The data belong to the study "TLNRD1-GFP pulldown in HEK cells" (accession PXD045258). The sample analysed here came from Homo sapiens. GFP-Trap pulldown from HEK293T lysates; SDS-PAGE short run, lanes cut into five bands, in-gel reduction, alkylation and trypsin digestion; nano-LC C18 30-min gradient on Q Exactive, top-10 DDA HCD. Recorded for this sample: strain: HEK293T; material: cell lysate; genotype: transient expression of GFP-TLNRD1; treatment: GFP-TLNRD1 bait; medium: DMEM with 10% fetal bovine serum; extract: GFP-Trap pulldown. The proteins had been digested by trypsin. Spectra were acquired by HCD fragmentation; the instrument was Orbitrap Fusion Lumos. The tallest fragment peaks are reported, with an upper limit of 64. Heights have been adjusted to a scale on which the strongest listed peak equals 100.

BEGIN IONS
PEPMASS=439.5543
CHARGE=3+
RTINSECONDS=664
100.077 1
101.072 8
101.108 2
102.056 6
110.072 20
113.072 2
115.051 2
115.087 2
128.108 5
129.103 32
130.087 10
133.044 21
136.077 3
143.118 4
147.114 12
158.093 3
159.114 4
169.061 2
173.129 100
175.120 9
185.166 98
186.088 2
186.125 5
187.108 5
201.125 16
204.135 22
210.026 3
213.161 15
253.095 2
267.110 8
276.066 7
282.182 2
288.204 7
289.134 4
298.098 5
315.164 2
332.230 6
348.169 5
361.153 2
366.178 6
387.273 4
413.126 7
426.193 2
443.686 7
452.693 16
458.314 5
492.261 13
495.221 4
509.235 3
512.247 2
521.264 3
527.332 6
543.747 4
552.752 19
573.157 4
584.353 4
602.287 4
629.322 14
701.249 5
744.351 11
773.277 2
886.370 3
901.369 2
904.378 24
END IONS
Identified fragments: {"147.114": "y1 +K", "204.135": "y2 +G", "332.230": "y3 +K", "492.261": "y4 +C(+57.02)", "629.322": "y5 +H", "315.164": "y5++", "744.351": "y6 +D", "509.235": "y8++ +VC(+71.04)", "552.752": "y9++ +S", "602.287": "y10++ +V", "213.161": "b2 +LV", "129.103": "y1-H2O", "130.087": "y1-NH3", "186.125": "y2-H2O", "187.108": "y2-NH3", "901.369": "y7-NH3", "543.747": "y9-H2O++", "282.182": "b3-H2O", "185.166": "a2", "253.095": "int DH", "289.134": "int C(+57.02)K", "298.098": "int HC(+57.02)", "361.153": "int SVC(+71.04)", "413.126": "int DHC(+57.02)", "426.193": "int HC(+57.02)K", "101.108": "immonium K", "110.072": "immonium H", "133.044": "immonium C(cam)"}
Proposed peptide: LVSVC(+71.04)DHC(+57.02)KGK (fair)
Observed mass: 1315.641 Da